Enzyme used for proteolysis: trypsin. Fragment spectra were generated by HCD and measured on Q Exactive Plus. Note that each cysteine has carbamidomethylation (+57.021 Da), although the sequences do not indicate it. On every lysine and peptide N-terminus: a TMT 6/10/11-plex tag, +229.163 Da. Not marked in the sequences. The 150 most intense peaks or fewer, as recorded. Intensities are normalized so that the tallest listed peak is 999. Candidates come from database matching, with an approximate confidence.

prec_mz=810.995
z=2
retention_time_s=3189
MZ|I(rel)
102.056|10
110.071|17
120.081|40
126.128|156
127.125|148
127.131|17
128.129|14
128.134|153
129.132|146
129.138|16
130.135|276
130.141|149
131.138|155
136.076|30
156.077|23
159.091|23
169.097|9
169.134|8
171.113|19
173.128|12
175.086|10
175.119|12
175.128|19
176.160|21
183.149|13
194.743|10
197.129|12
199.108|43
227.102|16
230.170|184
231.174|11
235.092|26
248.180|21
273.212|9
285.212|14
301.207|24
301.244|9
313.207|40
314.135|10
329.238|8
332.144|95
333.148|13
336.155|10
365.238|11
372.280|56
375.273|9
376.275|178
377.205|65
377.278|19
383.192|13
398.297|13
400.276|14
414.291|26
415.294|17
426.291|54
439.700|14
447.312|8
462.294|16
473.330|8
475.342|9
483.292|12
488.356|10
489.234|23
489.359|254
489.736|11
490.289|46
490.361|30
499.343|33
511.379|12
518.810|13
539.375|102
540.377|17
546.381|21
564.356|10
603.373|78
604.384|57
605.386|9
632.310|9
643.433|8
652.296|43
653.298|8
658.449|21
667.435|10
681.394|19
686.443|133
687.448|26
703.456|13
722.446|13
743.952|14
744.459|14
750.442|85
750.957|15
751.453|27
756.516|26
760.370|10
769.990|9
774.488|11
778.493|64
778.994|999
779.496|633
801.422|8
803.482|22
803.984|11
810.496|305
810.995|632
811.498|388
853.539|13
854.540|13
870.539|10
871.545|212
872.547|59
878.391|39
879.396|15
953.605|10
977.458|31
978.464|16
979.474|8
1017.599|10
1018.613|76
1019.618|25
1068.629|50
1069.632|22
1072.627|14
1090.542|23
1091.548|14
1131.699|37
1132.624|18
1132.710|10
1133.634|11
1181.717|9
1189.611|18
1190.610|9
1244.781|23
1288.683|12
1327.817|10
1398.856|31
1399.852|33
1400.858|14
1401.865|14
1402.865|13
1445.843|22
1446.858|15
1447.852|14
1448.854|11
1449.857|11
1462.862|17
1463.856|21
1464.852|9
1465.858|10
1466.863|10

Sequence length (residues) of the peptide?
Number of residues: 10.

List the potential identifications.
M[Oxidation]ILFPAVDIK
Confidence: 99%
Not ruled out: none

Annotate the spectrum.
120.08 F immonium
126.13 reporter ion
127.13 reporter ion
127.13 reporter ion
128.13 reporter ion
128.13 reporter ion
129.13 reporter ion
129.14 reporter ion
130.14 reporter ion
130.14 reporter ion
131.14 reporter ion
230.17 cleaved tag
231.17 cleaved tag isotope
376.28 y1
377.21 b1
377.28 y1 isotope
383.19 internal-PAVD
426.29 b2-CH4SO
462.29 a2
489.36 y2
490.29 b2
490.36 y2 isotope
539.38 b3-CH4SO
540.38 b3-CH4SO isotope
603.37 b3
604.38 y3
605.39 y3 isotope
686.44 b4-CH4SO
687.45 b4-CH4SO isotope
703.46 y4
722.45 a4
750.44 b4
774.49 y5
778.99 precursor-CH4SO++
779.50 precursor-CH4SO++ isotope
811.00 precursor++
811.50 precursor++ isotope
853.54 y6-H2O
854.54 y6-H2O isotope
871.55 y6
872.55 y6 isotope
953.61 b7-CH4SO
1017.60 b7
1018.61 y7
1019.62 y7 isotope
1068.63 b8-CH4SO
1069.63 b8-CH4SO isotope
1131.70 y8
1132.62 b8
1132.71 y8 isotope
1133.63 b8 isotope
1181.72 b9-CH4SO
1244.78 y9